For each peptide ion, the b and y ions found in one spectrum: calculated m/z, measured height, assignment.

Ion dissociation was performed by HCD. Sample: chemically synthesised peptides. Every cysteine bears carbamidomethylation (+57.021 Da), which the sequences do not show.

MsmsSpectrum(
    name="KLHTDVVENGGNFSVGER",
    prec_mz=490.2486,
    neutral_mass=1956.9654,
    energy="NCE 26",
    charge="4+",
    ms2=[(175.119, 110, "y1"), (230.629, 70, "y4²⁺"), (242.186, 20, "b2"), (274.145, 30, "y5²⁺"), (298.164, 40, "b5²⁺"), (304.162, 40, "y2"), (346.186, 20, "b9³⁺"), (347.698, 90, "b6²⁺"), (361.183, 969, "y3"), (365.193, 50, "b10³⁺"), (379.245, 40, "b3"), (384.200, 10, "b11³⁺"), (397.232, 160, "b7²⁺"), (422.214, 10, "b12³⁺"), (460.251, 799, "y4"), (461.753, 170, "b8²⁺"), (471.237, 20, "b13³⁺"), (500.248, 10, "b14³⁺"), (518.775, 110, "b9²⁺"), (547.283, 999, "y5"), (552.278, 10, "b16³⁺"), (575.796, 210, "b11²⁺"), (595.320, 50, "b5"), (632.818, 529, "b12²⁺"), (694.352, 260, "y6"), (706.352, 110, "b13²⁺"), (749.868, 50, "b14²⁺"), (793.457, 110, "b7"), (808.395, 50, "y7"), (922.499, 60, "b8"), (1036.542, 20, "b9"), (1150.585, 20, "b11"), (1264.628, 10, "b12")]
)

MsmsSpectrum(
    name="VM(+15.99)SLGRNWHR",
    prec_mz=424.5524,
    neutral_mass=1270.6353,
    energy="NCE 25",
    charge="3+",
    ms2=[(175.119, 60, "y1"), (247.111, 60, "b2"), (413.215, 60, "y6²⁺"), (469.757, 70, "y7²⁺"), (513.273, 999, "y8²⁺"), (586.791, 529, "y9²⁺")]
)

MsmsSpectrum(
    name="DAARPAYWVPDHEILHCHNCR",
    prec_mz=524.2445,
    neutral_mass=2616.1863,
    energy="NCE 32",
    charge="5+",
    ms2=[(175.119, 70, "y1"), (187.071, 210, "b2"), (207.608, 20, "b4²⁺"), (225.100, 10, "y3²⁺"), (256.135, 10, "b5²⁺"), (258.108, 20, "b3"), (291.653, 20, "b6²⁺"), (293.629, 50, "y4²⁺"), (335.150, 40, "y2"), (373.185, 80, "b7²⁺"), (373.645, 120, "y5²⁺"), (414.210, 80, "b4"), (442.174, 90, "y6²⁺"), (449.193, 110, "y3"), (459.208, 280, "y10³⁺"), (466.225, 30, "b8²⁺"), (497.551, 70, "y11³⁺"), (498.716, 60, "y7²⁺"), (529.902, 999, "y12³⁺"), (555.258, 80, "y8²⁺"), (562.924, 170, "y13³⁺"), (564.285, 50, "b10²⁺"), (582.299, 260, "b6"), (586.251, 170, "y4"), (619.779, 120, "y9²⁺"), (688.309, 400, "y10²⁺"), (690.328, 10, "b12²⁺"), (745.363, 490, "b7"), (745.822, 170, "y11²⁺"), (746.282, 180, "y5"), (754.849, 20, "b13²⁺"), (794.349, 929, "y12²⁺"), (843.883, 50, "y13²⁺"), (883.341, 160, "y6"), (931.442, 110, "b8"), (996.425, 90, "y7"), (1030.510, 10, "b9"), (1109.509, 50, "y8"), (1238.552, 20, "y9")]
)

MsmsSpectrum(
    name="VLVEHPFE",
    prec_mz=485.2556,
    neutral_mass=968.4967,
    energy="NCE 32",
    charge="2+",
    ms2=[(148.060, 90, "y1"), (213.160, 589, "b2"), (295.129, 140, "y2"), (392.182, 929, "y3"), (529.241, 290, "y4"), (658.283, 210, "y5"), (757.352, 999, "y6"), (870.436, 400, "y7")]
)